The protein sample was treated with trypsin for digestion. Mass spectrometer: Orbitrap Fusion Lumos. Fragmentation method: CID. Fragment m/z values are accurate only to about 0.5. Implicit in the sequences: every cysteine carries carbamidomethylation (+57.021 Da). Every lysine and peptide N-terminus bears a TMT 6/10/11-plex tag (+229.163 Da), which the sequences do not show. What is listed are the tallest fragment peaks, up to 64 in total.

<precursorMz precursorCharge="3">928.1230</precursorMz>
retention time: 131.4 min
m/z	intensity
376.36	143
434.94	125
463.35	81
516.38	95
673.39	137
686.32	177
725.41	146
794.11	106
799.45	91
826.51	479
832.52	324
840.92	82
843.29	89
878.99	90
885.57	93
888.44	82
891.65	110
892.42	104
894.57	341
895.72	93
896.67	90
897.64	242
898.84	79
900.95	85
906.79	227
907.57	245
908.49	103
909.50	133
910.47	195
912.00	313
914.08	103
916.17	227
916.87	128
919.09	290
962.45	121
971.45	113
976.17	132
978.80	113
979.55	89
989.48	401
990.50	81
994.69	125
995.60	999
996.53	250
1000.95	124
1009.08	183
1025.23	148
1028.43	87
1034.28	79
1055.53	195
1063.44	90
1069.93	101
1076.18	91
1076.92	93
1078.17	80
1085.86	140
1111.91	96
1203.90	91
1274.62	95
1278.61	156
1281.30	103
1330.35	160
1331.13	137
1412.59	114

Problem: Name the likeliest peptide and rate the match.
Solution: FNLDLYPDATEGDLYTDM[Oxidation]SK - 0.99

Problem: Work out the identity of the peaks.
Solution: {"376.36": "y1", "463.35": "y2", "725.41": "y4", "826.51": "y5", "832.52": "b5", "840.92": "b13++", "888.44": "b14-H2O++", "894.57": "y14++", "897.64": "b14++", "976.17": "y15++", "989.48": "y6", "990.50": "y6 M+1", "995.60": "b6", "996.53": "b6 M+1", "1078.17": "b17-H2O++", "1203.90": "y19++ or b19++", "1274.62": "y9", "1278.61": "b9"}